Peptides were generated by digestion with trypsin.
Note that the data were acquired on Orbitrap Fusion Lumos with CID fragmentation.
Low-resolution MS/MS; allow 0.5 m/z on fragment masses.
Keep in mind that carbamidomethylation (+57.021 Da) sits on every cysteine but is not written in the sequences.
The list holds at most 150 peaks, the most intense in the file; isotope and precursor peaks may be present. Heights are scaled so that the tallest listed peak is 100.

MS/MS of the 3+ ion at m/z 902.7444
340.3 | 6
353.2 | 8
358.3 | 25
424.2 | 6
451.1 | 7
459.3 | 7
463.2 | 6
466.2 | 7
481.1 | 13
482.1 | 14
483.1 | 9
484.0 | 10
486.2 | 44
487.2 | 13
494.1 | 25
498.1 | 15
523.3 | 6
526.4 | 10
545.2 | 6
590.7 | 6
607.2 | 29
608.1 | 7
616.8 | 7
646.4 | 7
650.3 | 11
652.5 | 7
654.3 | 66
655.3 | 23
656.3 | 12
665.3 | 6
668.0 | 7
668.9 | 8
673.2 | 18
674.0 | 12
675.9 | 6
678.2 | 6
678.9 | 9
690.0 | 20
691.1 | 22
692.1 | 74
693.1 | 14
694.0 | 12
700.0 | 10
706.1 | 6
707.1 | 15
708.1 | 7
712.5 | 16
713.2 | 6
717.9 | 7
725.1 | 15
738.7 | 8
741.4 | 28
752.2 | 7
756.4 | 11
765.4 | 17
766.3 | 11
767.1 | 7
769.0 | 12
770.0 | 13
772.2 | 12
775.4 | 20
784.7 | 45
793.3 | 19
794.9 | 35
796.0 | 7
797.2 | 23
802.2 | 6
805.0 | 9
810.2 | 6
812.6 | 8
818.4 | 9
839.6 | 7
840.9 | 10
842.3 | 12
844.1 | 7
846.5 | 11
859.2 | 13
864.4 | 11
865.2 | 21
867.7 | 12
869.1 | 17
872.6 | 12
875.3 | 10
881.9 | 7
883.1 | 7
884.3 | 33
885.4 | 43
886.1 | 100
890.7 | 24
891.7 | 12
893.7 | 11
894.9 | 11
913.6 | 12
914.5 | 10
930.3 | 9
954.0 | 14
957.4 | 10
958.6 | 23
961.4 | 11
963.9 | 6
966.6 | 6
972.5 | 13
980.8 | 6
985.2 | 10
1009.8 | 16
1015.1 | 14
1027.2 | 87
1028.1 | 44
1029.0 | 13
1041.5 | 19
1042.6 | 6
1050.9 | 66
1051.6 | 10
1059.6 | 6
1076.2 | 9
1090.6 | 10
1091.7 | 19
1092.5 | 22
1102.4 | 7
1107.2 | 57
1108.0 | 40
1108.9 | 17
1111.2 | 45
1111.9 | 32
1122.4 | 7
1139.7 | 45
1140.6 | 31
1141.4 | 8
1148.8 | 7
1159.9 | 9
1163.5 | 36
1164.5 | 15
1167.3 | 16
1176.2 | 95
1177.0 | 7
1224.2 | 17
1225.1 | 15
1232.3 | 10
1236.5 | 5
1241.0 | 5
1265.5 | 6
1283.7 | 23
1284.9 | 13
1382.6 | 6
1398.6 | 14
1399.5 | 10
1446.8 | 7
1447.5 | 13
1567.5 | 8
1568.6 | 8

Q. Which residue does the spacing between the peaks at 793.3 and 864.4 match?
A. Peak-to-peak difference 71.1; matches alanine (A), residue mass 71.0.

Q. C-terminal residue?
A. That is lysine (K).

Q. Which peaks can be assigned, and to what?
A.
y4	486.2
y6	654.3
y8	913.6
y10	1139.7
y12	1283.7
y13	1398.6
y13²⁺	700.0
y15²⁺	797.2
y18²⁺	957.4
y19²⁺	1015.1
y20²⁺	1050.9
y21²⁺	1107.2
y22²⁺	1163.5
y23²⁺	1232.3
b5	494.1
b6	607.2
b8	793.3
b9	864.4
b14²⁺	712.5
b16	1567.5
b16²⁺	784.7
b20²⁺	1027.2
b22²⁺	1111.2
y10-NH3	1122.4
y12-H2O	1265.5
b9-H2O	846.5
b8-H2O or b16-H2O²⁺	775.4
y4 iso1	487.2
b6 iso1	608.1
y6 iso1	655.3
y10 iso1	1140.6
y12 iso1	1284.9
y13 iso1	1399.5
b16 iso1	1568.6

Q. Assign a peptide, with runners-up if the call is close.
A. GADHLLADAYSGHDGSPEMQPAPQNK 99%

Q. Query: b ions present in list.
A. b5, b6, b8, b9, b14, b16, b20 and b22.

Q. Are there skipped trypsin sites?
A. None were missed.

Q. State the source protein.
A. NMDA receptor synaptonuclear signaling and neuronal migration factor (NSMF, Q6X4W1), residues 43 to 68.